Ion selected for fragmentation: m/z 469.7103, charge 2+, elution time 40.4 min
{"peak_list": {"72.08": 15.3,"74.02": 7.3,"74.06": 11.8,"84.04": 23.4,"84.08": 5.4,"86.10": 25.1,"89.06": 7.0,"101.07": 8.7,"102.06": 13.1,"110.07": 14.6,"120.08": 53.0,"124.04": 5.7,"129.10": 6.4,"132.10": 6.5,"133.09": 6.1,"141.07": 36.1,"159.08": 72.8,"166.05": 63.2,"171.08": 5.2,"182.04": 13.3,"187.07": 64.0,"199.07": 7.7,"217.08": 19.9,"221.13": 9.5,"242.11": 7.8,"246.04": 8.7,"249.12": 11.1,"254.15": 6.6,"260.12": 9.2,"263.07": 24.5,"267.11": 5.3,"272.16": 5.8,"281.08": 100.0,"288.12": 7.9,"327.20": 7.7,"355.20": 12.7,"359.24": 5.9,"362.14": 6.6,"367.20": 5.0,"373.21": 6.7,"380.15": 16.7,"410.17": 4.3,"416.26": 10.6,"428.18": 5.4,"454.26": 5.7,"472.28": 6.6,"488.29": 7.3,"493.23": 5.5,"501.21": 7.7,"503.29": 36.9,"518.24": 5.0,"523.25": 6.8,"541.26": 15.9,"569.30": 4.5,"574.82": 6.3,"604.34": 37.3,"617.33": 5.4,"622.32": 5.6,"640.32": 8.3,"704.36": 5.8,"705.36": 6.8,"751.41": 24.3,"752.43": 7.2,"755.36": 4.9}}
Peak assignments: 72.08 Imm-V, 74.06 Imm-T, 84.04 Imm-E-H2O, 86.10 Imm-L/I, 102.06 Imm-E, 159.08 a2, 166.05 y1, 187.07 b2, 217.08 y2-CH4SO, 254.15 GTL-H2O internal, 260.12 a3, 263.07 y2-H2O, 272.16 GTL internal, 281.08 y2, 288.12 b3, 362.14 y3-H2O, 373.21 TGTL internal, 380.15 y3, 428.18 b5-H2O, 493.23 y4, 541.26 b6-H2O, 640.32 b7-H2O, 755.36 b8-H2O
Match: GETGTLVDM(+15.99)
P(correct): 99%
Elemental formula: C37H63N9O17S
Mass error: -0.2 ppm
Intensity explained: 54%
Bonds covered: 6 of 8
Protein match: T-complex protein 1 subunit gamma (CCT3, P49368)
Position in protein: 482-490
Neutral mass: 937.406 Da
Residues whose order the peaks leave open: G1-E2, G4-T5

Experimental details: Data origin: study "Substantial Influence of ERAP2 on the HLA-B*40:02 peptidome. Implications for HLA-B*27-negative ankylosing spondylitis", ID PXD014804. Taxonomy: Homo sapiens. The study asks how the aminopeptidase ERAP2 shapes the peptide repertoire presented by HLA-B*40:02, an MHC class I allele linked to ankylosing spondylitis. HLA-B*40:02-bound peptides from wild-type and CRISPR ERAP2-knockout C1R-B*40:02 transfectant cells were compared by label-free quantitative LC-MS/MS, with three independent preparations per cell line. Sample conditions: strain: HMy2.C1R transfected with HLA-B*40:02; material: B lymphoblastoid cells; extract: HLA class I-bound peptides (W6/32 immunoaffinity, acid elution). These peptides were analyzed without prior protease digestion. Fragmentation by HCD; spectra measured on Q Exactive.